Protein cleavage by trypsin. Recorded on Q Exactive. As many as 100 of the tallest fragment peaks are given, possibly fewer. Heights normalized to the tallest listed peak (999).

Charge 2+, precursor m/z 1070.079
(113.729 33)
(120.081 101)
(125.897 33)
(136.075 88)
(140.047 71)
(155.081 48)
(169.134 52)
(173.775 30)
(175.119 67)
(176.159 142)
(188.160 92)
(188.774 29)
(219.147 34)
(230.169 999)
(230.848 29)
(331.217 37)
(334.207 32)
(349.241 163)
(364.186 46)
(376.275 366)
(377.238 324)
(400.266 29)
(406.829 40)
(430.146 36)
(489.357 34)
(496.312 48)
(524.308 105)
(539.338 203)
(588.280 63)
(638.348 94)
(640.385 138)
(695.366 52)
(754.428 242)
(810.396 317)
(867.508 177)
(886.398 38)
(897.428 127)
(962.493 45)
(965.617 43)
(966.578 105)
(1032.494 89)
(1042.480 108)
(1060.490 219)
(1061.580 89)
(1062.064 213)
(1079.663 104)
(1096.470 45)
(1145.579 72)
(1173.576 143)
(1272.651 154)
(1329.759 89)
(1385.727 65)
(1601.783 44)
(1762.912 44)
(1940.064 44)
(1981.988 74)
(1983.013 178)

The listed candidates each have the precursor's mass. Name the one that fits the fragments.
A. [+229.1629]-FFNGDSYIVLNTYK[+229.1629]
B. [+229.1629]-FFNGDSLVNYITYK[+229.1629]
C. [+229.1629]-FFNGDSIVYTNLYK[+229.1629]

Answer: A
Ion matches (b and y): 19 for A, 11 for B and 12 for C.

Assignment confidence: near certain
Peak assignments: 376.275 y1 | 539.338 y2 | 640.385 y3 | 754.428 y4 | 867.508 y5 | 966.578 y6 | 1079.663 y7 | 1329.759 y9 | 1762.912 y13 | 377.238 b1 | 524.308 b2 | 638.348 b3 | 695.366 b4 | 810.396 b5 | 897.428 b6 | 1060.490 b7 | 1173.576 b8 | 1272.651 b9 | 1385.727 b10 | 1042.480 b7-H2O | 349.241 a1 | 496.312 a2 | 1032.494 a7 | 1145.579 a8 | 364.186 internal-SYI | 120.081 Imm-F | 136.075 Imm-Y | 230.169 intact tag